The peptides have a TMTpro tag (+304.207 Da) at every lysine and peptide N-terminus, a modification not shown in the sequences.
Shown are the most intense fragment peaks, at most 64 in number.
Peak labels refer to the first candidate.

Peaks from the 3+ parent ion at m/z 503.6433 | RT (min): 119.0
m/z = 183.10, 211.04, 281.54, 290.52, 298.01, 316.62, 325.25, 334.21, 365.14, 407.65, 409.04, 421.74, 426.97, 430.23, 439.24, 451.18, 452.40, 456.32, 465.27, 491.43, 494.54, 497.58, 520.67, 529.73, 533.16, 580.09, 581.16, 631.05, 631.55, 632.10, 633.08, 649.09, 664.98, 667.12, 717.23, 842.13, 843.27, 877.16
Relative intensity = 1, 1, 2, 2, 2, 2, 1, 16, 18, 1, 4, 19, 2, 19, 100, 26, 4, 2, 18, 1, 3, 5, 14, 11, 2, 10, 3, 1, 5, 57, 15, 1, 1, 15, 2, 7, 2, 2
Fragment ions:
451.18 → y1
580.09 → y2
667.12 → y3
334.21 → y3++
439.24 → y5++
632.10 → b3
365.14 → b4++
842.13 → b5
421.74 → b5++
465.27 → b6++
529.73 → b7++
430.23 → y5-H2O++
520.67 → b7-H2O++
497.58 → parent-H2O+++
581.16 → y2 isotope
633.08 → b3 isotope
843.27 → b5 isotope
Possible peptides:
  DLVPLSEK, 0.99
Bond coverage: 5 of 7
Stretches of unproven order: D1-V3

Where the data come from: The specimen is from Bacillus phage SPO1. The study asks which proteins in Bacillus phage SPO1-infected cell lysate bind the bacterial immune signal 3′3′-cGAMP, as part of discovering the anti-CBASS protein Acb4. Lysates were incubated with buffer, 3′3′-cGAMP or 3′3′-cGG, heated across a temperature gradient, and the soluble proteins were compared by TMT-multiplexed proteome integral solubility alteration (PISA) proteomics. Digestion protease: trypsin. Which instrument and fragmentation? Orbitrap Eclipse and CID. Fragment m/z values are accurate only to about 0.5.